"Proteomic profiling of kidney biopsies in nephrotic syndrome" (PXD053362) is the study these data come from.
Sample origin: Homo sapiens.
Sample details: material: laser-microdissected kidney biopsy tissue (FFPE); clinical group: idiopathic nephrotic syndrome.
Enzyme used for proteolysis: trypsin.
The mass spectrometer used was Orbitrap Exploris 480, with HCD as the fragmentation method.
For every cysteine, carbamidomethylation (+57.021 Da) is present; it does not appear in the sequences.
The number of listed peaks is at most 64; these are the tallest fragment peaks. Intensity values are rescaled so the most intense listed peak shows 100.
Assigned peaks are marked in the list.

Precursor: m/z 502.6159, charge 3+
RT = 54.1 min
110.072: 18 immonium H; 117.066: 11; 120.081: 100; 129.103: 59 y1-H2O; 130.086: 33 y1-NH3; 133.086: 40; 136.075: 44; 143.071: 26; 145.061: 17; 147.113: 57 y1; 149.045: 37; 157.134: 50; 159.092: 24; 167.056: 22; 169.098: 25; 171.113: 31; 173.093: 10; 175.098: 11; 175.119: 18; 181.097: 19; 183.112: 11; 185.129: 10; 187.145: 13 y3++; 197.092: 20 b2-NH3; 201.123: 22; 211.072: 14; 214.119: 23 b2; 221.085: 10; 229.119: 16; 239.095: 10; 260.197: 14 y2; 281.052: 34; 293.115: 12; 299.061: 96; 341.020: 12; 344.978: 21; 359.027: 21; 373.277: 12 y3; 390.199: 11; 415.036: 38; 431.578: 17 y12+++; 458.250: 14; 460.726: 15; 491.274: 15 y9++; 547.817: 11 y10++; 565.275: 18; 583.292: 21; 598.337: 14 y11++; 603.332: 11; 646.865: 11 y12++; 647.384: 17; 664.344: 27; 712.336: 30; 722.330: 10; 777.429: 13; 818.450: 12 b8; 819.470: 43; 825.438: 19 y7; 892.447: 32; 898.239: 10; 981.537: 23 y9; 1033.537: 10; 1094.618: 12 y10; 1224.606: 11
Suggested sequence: VNPTLGVHEADLLK 0.99
Modified residues: none
Explained intensity: 26%
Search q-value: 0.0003
Protein match: NAD(P) transhydrogenase, mitochondrial (NNT, Q13423)
Residues: 133-146
Observed mass: 1504.826 Da
Peptide ends: one end was not made by the enzyme
Stretches of unproven order: V1-N2, G6-V7, E9-D11